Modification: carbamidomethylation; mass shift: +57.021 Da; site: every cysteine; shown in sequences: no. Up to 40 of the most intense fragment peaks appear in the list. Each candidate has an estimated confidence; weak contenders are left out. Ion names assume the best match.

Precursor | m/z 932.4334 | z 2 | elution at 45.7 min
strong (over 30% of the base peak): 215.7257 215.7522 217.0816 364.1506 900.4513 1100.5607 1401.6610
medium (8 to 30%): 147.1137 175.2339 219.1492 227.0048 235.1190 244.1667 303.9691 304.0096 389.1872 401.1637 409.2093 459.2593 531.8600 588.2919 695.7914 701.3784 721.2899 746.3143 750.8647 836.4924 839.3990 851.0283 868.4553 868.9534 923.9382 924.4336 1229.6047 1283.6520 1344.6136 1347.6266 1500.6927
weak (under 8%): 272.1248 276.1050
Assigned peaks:
m/z 147.11: y1
m/z 217.08: b2
m/z 244.17: y2
m/z 272.12: internal-VGD
m/z 364.15: b3
m/z 459.26: y4
m/z 588.29: y5
m/z 701.38: y6
m/z 750.86: y14(2+)
m/z 923.94: p-NH3(2+)
m/z 924.43: p-NH3(2+) iso1
m/z 1100.56: y10
m/z 1229.60: y11
m/z 1344.61: y12
m/z 1401.66: y13
m/z 1500.69: y14
Sequence: SEFVGDEPSNTIESQPK
Probability correct: 99%
Modifications: none
Chemical formula: C79H122N20O32
Calculated mass: 1862.8534 Da
Precursor mass error: -0.6 ppm
Backbone bonds with an ion: 11 of 16
Protein match: S-phase cyclin A associated protein in the ER (SCAPER, A0AAA9RVV3)
Protein positions: 314-330
Protein's organism: Bos taurus
Measured neutral mass: 1862.852 Da
Order not shown by the fragments: S1-E2, P8-T11, S14-Q15

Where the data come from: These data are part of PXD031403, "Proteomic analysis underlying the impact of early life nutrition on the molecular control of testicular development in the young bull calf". The sample material stems from Bos taurus. Enzyme used for proteolysis: trypsin. Fragmentation was carried out by HCD, with Q Exactive as the instrument.